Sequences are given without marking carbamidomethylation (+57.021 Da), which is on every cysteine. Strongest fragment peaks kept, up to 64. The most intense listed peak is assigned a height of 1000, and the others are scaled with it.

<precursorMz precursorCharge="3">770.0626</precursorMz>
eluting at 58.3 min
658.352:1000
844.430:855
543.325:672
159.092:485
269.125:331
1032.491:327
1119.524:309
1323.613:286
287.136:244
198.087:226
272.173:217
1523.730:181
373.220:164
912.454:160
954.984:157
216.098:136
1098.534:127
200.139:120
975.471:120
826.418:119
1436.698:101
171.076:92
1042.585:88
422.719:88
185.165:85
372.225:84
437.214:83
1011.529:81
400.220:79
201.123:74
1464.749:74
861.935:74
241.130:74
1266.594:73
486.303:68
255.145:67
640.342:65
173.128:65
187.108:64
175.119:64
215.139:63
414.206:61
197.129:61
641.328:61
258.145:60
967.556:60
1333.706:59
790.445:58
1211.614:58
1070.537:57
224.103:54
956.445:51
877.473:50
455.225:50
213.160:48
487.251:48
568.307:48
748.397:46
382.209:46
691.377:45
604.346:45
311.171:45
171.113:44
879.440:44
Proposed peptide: GASAISVAKSLGFSGMWN(deam)GLTPR, confident, 99%
Mods: deamidation on N18 | Molecular formula: C102H162N28O31S | Share of listed intensity explained: 86% | Bond coverage: 20 of 22 | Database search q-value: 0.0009
Explained peaks:
658.352:1000 y6
844.430:855 y7
543.325:672 y5
159.092:485 Imm-W
269.125:331 b4-H2O
1032.491:327 y9
1119.524:309 y10
1323.613:286 y12
287.136:244 b4
198.087:226 b3-H2O
272.173:217 y2
1523.730:181 y14
373.220:164 y3
912.454:160 unknown
954.984:157 y18++
216.098:136 b3
1098.534:127 unknown
200.139:120 AK internal
975.471:120 y8
826.418:119 y15++
1436.698:101 y13
171.076:92 unknown
1042.585:88 b12
422.719:88 y7++
185.165:85 unknown
372.225:84 a5
437.214:83 unknown
1011.529:81 y19++
400.220:79 b5
201.123:74 IS internal
1464.749:74 b16
861.935:74 y16++
241.130:74 unknown
1266.594:73 y11
486.303:68 y4
255.145:67 y2-NH3
640.342:65 y6-H2O
173.128:65 IS-CO internal
187.108:64 SV internal
175.119:64 y1
215.139:63 LT internal
414.206:61 y7-NH3++
197.129:61 LT-H2O internal
641.328:61 y6-NH3
258.145:60 SVA internal
967.556:60 b11-H2O
1333.706:59 b15
790.445:58 unknown
1211.614:58 unknown
1070.537:57 unknown
224.103:54 unknown
956.445:51 unknown
877.473:50 unknown
455.225:50 unknown
213.160:48 unknown
487.251:48 b6
568.307:48 b7-H2O
748.397:46 unknown
382.209:46 b5-H2O
691.377:45 unknown
604.346:45 unknown
311.171:45 unknown
171.113:44 VA internal
879.440:44 unknown

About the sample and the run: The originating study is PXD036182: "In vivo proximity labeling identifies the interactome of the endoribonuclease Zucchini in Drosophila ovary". In terms of species, the sample is from Drosophila melanogaster. Conditions of this sample: material: ovary; genotype: transgenic Zucchini-TurboID; treatment: bait: Zucchini-TurboID; extract: streptavidin-enriched biotinylated peptides. enzyme=trypsin. Acquisition: HCD on Orbitrap Eclipse.